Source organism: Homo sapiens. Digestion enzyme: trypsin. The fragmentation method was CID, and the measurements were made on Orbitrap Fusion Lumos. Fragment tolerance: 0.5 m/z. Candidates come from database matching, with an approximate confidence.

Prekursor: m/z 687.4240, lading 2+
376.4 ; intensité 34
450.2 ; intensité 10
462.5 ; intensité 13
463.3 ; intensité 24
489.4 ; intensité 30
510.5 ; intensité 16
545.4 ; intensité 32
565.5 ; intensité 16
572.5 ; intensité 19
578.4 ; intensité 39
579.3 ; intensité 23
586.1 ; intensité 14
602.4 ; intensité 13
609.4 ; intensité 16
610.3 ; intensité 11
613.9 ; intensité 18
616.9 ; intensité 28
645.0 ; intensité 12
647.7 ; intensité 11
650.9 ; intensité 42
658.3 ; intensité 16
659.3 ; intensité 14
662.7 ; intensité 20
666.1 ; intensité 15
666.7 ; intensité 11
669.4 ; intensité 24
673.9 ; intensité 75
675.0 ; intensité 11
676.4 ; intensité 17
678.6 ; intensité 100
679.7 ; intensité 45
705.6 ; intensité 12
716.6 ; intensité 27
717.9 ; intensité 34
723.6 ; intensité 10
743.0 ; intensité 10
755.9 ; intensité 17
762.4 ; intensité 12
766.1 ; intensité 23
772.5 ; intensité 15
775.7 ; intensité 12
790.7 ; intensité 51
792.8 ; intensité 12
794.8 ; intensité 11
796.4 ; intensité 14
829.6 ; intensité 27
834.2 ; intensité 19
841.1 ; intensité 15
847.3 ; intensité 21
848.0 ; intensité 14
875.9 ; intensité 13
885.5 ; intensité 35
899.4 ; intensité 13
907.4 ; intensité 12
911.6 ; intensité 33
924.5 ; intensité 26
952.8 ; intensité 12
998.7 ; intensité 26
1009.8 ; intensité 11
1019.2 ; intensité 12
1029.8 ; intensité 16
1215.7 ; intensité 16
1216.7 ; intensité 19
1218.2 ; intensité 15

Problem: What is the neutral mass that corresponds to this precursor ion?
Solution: Result 1372.833 Da; calc: (m/z − 1.00728) × 2.

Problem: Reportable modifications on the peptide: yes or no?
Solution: Yes, it bears a TMT 6/10/11-plex tag on the N-terminus and a TMT 6/10/11-plex tag on K8.

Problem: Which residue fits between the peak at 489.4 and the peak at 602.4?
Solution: Subtraction gives 113.0, which matches the residue mass of leucine or isoleucine (L/I) (113.1).

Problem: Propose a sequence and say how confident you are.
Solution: [TMT6plex]-DAELNILK[TMT6plex]
Certainty: 0.98

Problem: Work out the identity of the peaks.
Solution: [(678.6, "precursor-H2O++"), (885.5, "b6"), (376.4, "y1"), (545.4, "b3"), (489.4, "y2"), (829.6, "y5"), (716.6, "y4"), (998.7, "b7"), (1029.8, "y7"), (772.5, "b5"), (602.4, "y3")]

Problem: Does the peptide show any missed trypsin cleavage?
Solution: No.